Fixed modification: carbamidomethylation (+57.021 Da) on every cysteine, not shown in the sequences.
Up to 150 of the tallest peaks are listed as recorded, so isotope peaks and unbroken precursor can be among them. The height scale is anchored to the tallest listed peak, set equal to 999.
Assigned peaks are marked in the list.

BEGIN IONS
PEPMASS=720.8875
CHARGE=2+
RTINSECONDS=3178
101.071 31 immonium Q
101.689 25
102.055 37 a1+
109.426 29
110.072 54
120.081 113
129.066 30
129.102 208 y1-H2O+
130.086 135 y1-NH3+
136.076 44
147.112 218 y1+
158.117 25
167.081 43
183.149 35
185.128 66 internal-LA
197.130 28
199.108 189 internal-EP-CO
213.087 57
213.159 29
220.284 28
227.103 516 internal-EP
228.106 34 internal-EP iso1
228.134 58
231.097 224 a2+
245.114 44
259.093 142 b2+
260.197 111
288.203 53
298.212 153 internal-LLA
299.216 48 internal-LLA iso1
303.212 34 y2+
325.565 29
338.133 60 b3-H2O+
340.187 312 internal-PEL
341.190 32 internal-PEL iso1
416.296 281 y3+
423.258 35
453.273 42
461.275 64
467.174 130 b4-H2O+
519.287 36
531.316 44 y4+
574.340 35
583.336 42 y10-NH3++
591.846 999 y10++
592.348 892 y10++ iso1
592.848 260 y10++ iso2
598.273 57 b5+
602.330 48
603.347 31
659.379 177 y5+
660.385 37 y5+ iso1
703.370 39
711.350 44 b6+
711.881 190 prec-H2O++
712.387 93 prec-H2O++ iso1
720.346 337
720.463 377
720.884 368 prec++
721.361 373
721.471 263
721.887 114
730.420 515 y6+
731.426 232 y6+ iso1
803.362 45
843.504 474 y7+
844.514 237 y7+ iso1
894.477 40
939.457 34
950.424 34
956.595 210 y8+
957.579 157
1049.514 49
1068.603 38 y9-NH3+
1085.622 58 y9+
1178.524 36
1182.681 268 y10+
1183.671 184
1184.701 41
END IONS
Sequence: EEPELLAQDIRK
Chance of being right: 99%
Calculated monoisotopic mass: 1439.7620 Da; Precursor error: -1.1 ppm; Matched intensity: 71%; Bonds covered: 10 of 11; Stretches of unproven order: none

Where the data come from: Sample: Homo sapiens. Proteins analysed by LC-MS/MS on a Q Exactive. Sample conditions: method: Q Exactive, LC-MS/MS. MS2 fragmentation method: HCD.